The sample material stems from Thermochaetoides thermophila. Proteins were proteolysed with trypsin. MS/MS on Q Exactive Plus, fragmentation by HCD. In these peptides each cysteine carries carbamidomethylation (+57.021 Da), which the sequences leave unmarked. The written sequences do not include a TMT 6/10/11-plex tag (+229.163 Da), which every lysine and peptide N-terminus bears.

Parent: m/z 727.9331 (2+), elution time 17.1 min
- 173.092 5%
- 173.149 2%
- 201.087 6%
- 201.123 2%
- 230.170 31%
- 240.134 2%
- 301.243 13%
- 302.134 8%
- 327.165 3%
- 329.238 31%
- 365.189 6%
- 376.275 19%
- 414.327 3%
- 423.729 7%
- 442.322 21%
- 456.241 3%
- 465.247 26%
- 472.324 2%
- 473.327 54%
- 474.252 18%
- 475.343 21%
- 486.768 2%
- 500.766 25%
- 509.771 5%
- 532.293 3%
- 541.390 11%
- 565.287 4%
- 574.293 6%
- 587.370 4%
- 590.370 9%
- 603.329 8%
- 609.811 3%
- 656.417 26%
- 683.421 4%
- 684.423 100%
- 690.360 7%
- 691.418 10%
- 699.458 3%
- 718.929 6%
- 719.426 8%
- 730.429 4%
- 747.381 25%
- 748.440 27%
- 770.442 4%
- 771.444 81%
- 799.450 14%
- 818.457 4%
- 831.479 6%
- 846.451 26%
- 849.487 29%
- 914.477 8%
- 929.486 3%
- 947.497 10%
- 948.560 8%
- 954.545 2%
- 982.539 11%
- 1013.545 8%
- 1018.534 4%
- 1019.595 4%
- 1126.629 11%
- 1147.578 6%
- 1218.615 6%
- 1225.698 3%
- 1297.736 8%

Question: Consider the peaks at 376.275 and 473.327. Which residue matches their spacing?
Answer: gap=97.052; residue=proline (P); residue mass=97.053

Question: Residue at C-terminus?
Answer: K = lysine.

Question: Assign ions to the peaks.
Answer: y1 +K at 376.28, y2 +P at 473.33, y3 +N at 587.37, y4 +P at 684.42, y5 +D at 799.45, y6 +D at 914.48, y7 +V at 1013.55, y8 +I at 1126.63, b1 +V at 329.24, b2 +I at 442.32, b3 +V at 541.39, b4 +D at 656.42, b5 +D at 771.44, b7 +PN at 982.54, a1 at 301.24, a2 at 414.33, a7 at 954.55, prec-H2O++ at 718.93, prec-NH3++ at 719.43, cleaved tag at 230.17

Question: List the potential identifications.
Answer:
1. VIVDDPNPK (confident)

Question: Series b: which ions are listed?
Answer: b1, b2, b3, b4, b5 and b7.